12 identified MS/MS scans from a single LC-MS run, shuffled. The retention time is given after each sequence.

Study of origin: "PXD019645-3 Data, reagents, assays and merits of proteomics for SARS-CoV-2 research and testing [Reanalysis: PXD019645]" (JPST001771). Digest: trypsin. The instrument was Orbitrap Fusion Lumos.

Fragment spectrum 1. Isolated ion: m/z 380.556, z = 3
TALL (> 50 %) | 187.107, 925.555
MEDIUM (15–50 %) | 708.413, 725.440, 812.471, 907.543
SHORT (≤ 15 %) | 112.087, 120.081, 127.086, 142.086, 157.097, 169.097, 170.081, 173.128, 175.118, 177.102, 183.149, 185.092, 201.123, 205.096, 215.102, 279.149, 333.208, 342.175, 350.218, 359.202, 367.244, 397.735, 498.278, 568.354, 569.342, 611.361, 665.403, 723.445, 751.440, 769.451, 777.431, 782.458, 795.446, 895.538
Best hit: DVLSPLRPSR
Confidence in the match: confident, 99%
Ions assigned:
- R-NH3 immonium, 112.087
- SP-CO internal, 157.097
- LS-CO internal, 173.128
- y1+, 175.118
- SP internal, 185.092
- a2+, 187.107
- LS internal, 201.123
- b2+, 215.102
- y3-NH3+, 342.175
- y3+, 359.202
- PLR internal, 367.244
- y7-H2O++, 397.735
- y4-NH3+, 498.278
- y5-NH3+, 611.361
- y6-NH3+, 708.413
- y6+, 725.440
- y7-NH3+, 795.446
- y7+, 812.471
- y8-H2O+, 907.543
- y8+, 925.555
Elution time: 7.9 minutes

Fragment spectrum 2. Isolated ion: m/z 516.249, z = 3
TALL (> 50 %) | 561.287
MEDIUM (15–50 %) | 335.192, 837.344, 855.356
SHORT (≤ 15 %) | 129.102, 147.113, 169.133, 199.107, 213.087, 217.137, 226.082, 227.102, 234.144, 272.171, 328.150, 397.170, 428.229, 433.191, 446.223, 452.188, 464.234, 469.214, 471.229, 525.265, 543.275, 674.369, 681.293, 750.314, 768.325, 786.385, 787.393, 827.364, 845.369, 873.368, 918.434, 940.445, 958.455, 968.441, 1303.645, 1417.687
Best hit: ENSRPDSSLPETSK
Confidence in the match: confident, 99%
Ions assigned:
- y1-H2O+, 129.102
- y1+, 147.113
- PE-CO internal, 199.107
- PD internal, 213.087
- b2-H2O+, 226.082
- PE internal, 227.102
- y2+, 234.144
- PET internal, 328.150
- y3+, 335.192
- y4-H2O+, 446.223
- y4+, 464.234
- b4-H2O+, 469.214
- y5-H2O+, 543.275
- y5+, 561.287
- y6+, 674.369
- b6-H2O+, 681.293
- b7-H2O+, 768.325
- a8+, 845.369
- b8-H2O+, 855.356
- b8+, 873.368
- b9-H2O+, 968.441
- y12+, 1303.645
- y13+, 1417.687
Elution time: 3.9 minutes

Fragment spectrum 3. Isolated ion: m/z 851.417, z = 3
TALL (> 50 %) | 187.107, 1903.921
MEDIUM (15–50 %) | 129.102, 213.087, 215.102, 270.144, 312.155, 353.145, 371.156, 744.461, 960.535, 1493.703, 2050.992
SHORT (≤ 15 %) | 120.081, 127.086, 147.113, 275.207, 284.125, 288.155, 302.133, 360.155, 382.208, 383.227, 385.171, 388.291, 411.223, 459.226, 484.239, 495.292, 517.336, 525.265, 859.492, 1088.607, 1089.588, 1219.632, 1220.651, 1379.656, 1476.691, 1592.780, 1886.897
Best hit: DVSSLFPDVVNC[+57.0215]MQTDNLELKK
Confidence in the match: confident, 99%
Ions assigned:
- F immonium, 120.081
- y1-H2O+, 129.102
- y1+, 147.113
- a2+, 187.107
- PD internal, 213.087
- b2+, 215.102
- SSL-H2O internal, 270.144
- y2+, 275.207
- b3-H2O+, 284.125
- SSL internal, 288.155
- b3+, 302.133
- PDV internal, 312.155
- FPD internal, 360.155
- b4-H2O+, 371.156
- y3+, 388.291
- PDVV internal, 411.223
- FPDV internal, 459.226
- b5-H2O+, 484.239
- y4+, 517.336
- PDVVN internal, 525.265
- y6+, 744.461
- y7+, 859.492
- y8+, 960.535
- y10+, 1219.632
- y11+, 1379.656
- y12-NH3+, 1476.691
- y12+, 1493.703
- y13+, 1592.780
- y16-NH3+, 1886.897
- y16+, 1903.921
- y17+, 2050.992
Elution time: 15.1 minutes

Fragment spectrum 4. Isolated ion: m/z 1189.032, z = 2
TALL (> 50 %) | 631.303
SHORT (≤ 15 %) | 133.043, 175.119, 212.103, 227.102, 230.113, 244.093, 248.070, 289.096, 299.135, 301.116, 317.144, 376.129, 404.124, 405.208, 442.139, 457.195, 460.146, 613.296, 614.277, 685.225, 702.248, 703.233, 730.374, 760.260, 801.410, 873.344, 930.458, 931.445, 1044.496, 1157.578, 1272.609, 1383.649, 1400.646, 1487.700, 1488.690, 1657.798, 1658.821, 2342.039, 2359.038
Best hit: QTSC[+57.0215]QDGLSQDLNEAVPETER
Confidence in the match: confident, 99%
Ions assigned:
- C(cam) immonium, 133.043
- y1+, 175.119
- b2-H2O+, 212.103
- PE internal, 227.102
- b2+, 230.113
- QD internal, 244.093
- SC[+57.0215] internal, 248.070
- C[+57.0215]Q internal, 289.096
- b3-H2O+, 299.135
- QDG internal, 301.116
- b3+, 317.144
- SC[+57.0215]Q internal, 376.129
- C[+57.0215]QD internal, 404.124
- y3+, 405.208
- PETE internal, 457.195
- b4-NH3+, 460.146
- y5-H2O+, 613.296
- y5-NH3+, 614.277
- y5+, 631.303
- b6-H2O+, 702.248
- b6-NH3+, 703.233
- y6+, 730.374
- b7-NH3+, 760.260
- y7+, 801.410
- b8-NH3+, 873.344
- y8+, 930.458
- y9+, 1044.496
- y10+, 1157.578
- y11+, 1272.609
- y12-NH3+, 1383.649
- y13+, 1487.700
- y13+ 13C, 1488.690
- y15+, 1657.798
Elution time: 10.0 minutes

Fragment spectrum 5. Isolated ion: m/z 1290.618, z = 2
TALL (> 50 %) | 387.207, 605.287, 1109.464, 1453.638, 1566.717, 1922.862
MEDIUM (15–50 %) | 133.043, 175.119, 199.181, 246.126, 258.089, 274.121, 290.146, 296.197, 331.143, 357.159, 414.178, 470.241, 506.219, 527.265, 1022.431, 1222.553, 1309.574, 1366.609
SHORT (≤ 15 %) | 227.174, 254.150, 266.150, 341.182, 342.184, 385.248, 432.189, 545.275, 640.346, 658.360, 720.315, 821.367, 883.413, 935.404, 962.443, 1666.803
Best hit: LIC[+57.0215]LGTPC[+57.0215]VISGSISSNTDVSEDR
Confidence in the match: confident, 99%
Ions assigned:
- C(cam) immonium, 133.043
- y1+, 175.119
- a2+, 199.181
- b2+, 227.174
- IC[+57.0215]-CO internal, 246.126
- PC[+57.0215] internal, 258.089
- IC[+57.0215] internal, 274.121
- y2+, 290.146
- C[+57.0215]LG internal, 331.143
- PC[+57.0215]V internal, 357.159
- b3+, 387.207
- C[+57.0215]LGT internal, 432.189
- PC[+57.0215]VI internal, 470.241
- y4+, 506.219
- y5+, 605.287
- b6-H2O+, 640.346
- b6+, 658.360
- y6+, 720.315
- y7+, 821.367
- y8+, 935.404
- y9+, 1022.431
- y10+, 1109.464
- y11+, 1222.553
- y12+, 1309.574
- y13+, 1366.609
- y14+, 1453.638
- y15+, 1566.717
- y18+, 1922.862
Elution time: 13.5 minutes

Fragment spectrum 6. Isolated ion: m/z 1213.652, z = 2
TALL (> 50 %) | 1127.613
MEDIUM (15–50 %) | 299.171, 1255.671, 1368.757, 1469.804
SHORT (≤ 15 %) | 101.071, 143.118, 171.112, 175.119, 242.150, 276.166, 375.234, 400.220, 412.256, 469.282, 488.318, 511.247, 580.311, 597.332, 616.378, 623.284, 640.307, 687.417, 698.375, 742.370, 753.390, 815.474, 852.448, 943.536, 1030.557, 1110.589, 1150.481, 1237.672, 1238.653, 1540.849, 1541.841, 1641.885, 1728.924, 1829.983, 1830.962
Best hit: GLQLGQTSTATIQPSQQAQIVTR
Confidence in the match: confident, 99%
Ions assigned:
- Q immonium, 101.071
- a2+, 143.118
- b2+, 171.112
- y1+, 175.119
- LQ internal, 242.150
- y2+, 276.166
- b3+, 299.171
- y3+, 375.234
- LGQT internal, 400.220
- b4+, 412.256
- b5+, 469.282
- y4+, 488.318
- b6-NH3+, 580.311
- b6+, 597.332
- y5+, 616.378
- PSQQAQ internal, 640.307
- y6+, 687.417
- b7+, 698.375
- y7+, 815.474
- y8+, 943.536
- y9+, 1030.557
- y10-NH3+, 1110.589
- y10+, 1127.613
- y11-H2O+, 1237.672
- y11-NH3+, 1238.653
- y11+, 1255.671
- y12+, 1368.757
- y13+, 1469.804
- y14+, 1540.849
- y14+ 13C, 1541.841
- y15+, 1641.885
- y16+, 1728.924
- y17+, 1829.983
Elution time: 10.8 minutes

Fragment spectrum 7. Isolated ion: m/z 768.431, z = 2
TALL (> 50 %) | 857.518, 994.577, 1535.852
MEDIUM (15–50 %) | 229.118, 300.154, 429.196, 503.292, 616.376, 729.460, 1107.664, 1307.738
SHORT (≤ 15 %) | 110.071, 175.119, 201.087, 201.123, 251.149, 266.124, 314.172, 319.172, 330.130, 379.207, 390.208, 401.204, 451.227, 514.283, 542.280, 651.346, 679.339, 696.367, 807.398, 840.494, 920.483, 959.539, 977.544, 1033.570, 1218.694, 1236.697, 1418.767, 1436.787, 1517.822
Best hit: VEAELHQLLLASGR
Confidence in the match: confident, 99%
Ions assigned:
- H immonium, 110.071
- y1+, 175.119
- EA internal, 201.087
- a2+, 201.123
- b2+, 229.118
- LH internal, 251.149
- HQ internal, 266.124
- b3+, 300.154
- AEL internal, 314.172
- y3+, 319.172
- EAE internal, 330.130
- LHQ internal, 379.207
- y4+, 390.208
- a4+, 401.204
- b4+, 429.196
- AELH internal, 451.227
- y5+, 503.292
- a5+, 514.283
- b5+, 542.280
- y6+, 616.376
- a6+, 651.346
- b6+, 679.339
- y7+, 729.460
- b7+, 807.398
- y8-NH3+, 840.494
- y8+, 857.518
- b8+, 920.483
- y9-NH3+, 977.544
- y9+, 994.577
- b9+, 1033.570
- y10+, 1107.664
- y11-H2O+, 1218.694
- y11+, 1236.697
- y12+, 1307.738
- y13-H2O+, 1418.767
- y13+, 1436.787
- prec+, 1535.852
Elution time: 10.3 minutes

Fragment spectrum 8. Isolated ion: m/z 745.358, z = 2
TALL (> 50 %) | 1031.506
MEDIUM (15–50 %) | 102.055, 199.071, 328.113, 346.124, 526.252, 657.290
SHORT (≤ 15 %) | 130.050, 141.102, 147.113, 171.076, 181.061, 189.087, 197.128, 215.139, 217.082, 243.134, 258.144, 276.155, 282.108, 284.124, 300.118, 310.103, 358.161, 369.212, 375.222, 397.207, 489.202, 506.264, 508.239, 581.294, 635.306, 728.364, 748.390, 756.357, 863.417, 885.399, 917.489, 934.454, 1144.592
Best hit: ESELPADLEMVEK
Confidence in the match: confident, 99%
Ions assigned:
- a1+, 102.055
- y1+, 147.113
- a2+, 189.087
- b2-H2O+, 199.071
- EL-CO internal, 215.139
- b2+, 217.082
- EL internal, 243.134
- y2-H2O+, 258.144
- y2+, 276.155
- PAD internal, 284.124
- b3-H2O+, 328.113
- b3+, 346.124
- DLE internal, 358.161
- y3+, 375.222
- LPAD internal, 397.207
- DLEM internal, 489.202
- y4+, 506.264
- PADLE internal, 526.252
- y5+, 635.306
- PADLEM internal, 657.290
- y6+, 748.390
- y7+, 863.417
- y8+, 934.454
- y9+, 1031.506
- y10+, 1144.592
Elution time: 11.7 minutes

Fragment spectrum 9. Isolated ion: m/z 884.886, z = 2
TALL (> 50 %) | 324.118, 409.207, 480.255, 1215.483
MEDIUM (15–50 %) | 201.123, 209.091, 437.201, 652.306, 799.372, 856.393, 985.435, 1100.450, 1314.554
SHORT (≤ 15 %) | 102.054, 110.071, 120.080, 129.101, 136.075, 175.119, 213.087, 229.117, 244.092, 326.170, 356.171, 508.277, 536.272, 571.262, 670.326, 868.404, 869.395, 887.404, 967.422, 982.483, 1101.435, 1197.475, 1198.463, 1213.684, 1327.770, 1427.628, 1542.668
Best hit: EPDLVDDEGFGDGFTR
Confidence in the match: confident, 99%
Ions assigned:
- a1+, 102.054
- F immonium, 120.080
- y1+, 175.119
- DL-CO internal, 201.123
- b2-H2O+, 209.091
- PD internal, 213.087
- DL internal, 229.117
- b3-H2O+, 324.118
- PDL internal, 326.170
- b4-H2O+, 437.201
- y4+, 480.255
- b5-H2O+, 536.272
- y6+, 652.306
- y7+, 799.372
- y8+, 856.393
- y9-H2O+, 967.422
- y9+, 985.435
- y11-H2O+, 1197.475
- y11-NH3+, 1198.463
- y11+, 1215.483
- y12+, 1314.554
- y13+, 1427.628
- y14+, 1542.668
Elution time: 12.7 minutes

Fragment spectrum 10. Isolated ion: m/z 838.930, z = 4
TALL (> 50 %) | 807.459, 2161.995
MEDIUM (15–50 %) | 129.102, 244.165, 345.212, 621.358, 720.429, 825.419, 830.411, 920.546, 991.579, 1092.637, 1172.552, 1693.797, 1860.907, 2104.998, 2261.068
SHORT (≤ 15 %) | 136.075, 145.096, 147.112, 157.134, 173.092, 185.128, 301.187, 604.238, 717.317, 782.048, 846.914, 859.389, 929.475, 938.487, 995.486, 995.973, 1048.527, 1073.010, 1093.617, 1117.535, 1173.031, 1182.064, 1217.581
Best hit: MKDNDLLVSELYRDPAEDGVTALSVYLTPK
Confidence in the match: confident, 99%
Ions assigned:
- y1-H2O+, 129.102
- Y immonium, 136.075
- TA-CO internal, 145.096
- y1+, 147.112
- AL-CO internal, 157.134
- TA internal, 173.092
- AL internal, 185.128
- y2+, 244.165
- y3+, 345.212
- b5+, 604.238
- y5+, 621.358
- b6+, 717.317
- y6+, 720.429
- y7+, 807.459
- b7+, 830.411
- b14++, 846.914
- y8+, 920.546
- b8+, 929.475
- y9+, 991.579
- b17++, 995.486
- y10+, 1092.637
- b21-H2O++, 1172.552
- b16+, 1860.907
- b18+, 2104.998
- b19+, 2161.995
- b20+, 2261.068
Elution time: 15.8 minutes

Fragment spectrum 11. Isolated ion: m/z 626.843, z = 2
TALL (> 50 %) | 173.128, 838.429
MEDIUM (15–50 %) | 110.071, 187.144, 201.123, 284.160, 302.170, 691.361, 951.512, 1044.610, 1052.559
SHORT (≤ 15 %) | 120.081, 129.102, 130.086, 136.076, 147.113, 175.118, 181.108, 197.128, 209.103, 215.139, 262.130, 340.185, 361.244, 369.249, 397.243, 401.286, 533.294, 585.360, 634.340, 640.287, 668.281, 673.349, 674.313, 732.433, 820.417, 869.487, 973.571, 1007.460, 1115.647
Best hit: SLTIFGTGDTLK
Confidence in the match: confident, 99%
Ions assigned:
- F immonium, 120.081
- y1-H2O+, 129.102
- y1-NH3+, 130.086
- y1+, 147.113
- a2+, 173.128
- LT-CO internal, 187.144
- LT-H2O internal, 197.128
- b2+, 201.123
- LT internal, 215.139
- b3-H2O+, 284.160
- b3+, 302.170
- y3+, 361.244
- b4-H2O+, 397.243
- y5+, 533.294
- y6+, 634.340
- y7-H2O+, 673.349
- y7+, 691.361
- y8-H2O+, 820.417
- y8+, 838.429
- y9+, 951.512
- y10+, 1052.559
Elution time: 12.1 minutes

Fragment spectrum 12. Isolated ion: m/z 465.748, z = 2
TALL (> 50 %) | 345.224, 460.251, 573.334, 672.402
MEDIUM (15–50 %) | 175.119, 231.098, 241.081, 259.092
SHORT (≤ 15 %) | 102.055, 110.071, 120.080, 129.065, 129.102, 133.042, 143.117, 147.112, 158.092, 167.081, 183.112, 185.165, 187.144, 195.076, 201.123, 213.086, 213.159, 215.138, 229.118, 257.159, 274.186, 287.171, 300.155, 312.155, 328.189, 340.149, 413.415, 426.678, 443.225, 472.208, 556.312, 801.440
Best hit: EEVLDAVR
Confidence in the match: confident, 99%
Ions assigned:
- a1+, 102.055
- y1-NH3+, 158.092
- y1+, 175.119
- VL-CO internal, 185.165
- EV-CO internal, 201.123
- VL internal, 213.159
- EV internal, 229.118
- a2+, 231.098
- b2-H2O+, 241.081
- y2-NH3+, 257.159
- b2+, 259.092
- y2+, 274.186
- y5++, 287.171
- LDA internal, 300.155
- y6-NH3++, 328.189
- b3-H2O+, 340.149
- y3+, 345.224
- y4-NH3+, 443.225
- y4+, 460.251
- y5-NH3+, 556.312
- y5+, 573.334
- y6+, 672.402
- y7+, 801.440
Elution time: 7.6 minutes